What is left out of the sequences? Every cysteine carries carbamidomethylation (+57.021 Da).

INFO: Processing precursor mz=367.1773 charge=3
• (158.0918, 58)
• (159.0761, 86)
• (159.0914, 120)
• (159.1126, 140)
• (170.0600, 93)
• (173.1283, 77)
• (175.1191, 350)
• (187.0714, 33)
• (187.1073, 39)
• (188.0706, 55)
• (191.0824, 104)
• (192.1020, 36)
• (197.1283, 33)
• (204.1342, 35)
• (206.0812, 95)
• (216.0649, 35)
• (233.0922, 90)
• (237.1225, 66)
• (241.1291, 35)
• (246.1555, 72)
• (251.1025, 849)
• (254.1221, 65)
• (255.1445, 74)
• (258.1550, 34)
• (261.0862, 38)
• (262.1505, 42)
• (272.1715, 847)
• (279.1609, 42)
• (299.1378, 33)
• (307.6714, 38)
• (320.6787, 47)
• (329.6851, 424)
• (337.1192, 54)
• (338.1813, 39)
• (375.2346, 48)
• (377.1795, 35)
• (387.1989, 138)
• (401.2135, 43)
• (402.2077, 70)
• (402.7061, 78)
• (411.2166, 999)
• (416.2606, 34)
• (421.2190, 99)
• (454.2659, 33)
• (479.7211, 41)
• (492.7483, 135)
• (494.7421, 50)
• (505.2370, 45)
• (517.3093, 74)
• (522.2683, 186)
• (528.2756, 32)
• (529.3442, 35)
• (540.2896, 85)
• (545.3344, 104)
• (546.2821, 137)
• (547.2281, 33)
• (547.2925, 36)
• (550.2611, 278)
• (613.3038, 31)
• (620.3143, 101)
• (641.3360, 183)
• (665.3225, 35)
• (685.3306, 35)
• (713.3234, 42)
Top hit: DYYTREPR
P(correct): 0.99
PTMs: none
Chemical formula: C48H70N14O16
Calculated mass: 1098.5094 Da
Mass error: +0.6 ppm
Backbone bonds with an ion: 7 of 7
Precursor neutral mass: 1098.510 Da
Order not shown by the fragments: none
Matched peaks: 158.0918 (y(1)-NH3), 175.1191 (y(1)), 251.1025 (a(2)), 255.1445 (y(2)-NH3), 258.1550 (internal TR), 261.0862 (b(2)-H2O), 272.1715 (y(2)), 279.1609 (y(4)^2), 320.6787 (y(5)-H2O^2), 329.6851 (y(5)^2), 387.1989 (internal TRE), 401.2135 (y(3)), 402.2077 (y(6)-H2O^2), 402.7061 (y(6)-NH3^2), 411.2166 (y(6)^2), 421.2190 (internal YTR), 492.7483 (y(7)^2), 540.2896 (y(4)-NH3), 550.2611 (precursor^2), 641.3360 (y(5)-NH3)

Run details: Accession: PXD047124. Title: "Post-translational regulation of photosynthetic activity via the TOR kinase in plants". The sample was obtained from Nicotiana benthamiana. The sample: material: leaf; treatment: AZD-8055 (TOR inhibitor); dose: 10 µM. Proteolysis: trypsin. Acquired on Q Exactive with HCD.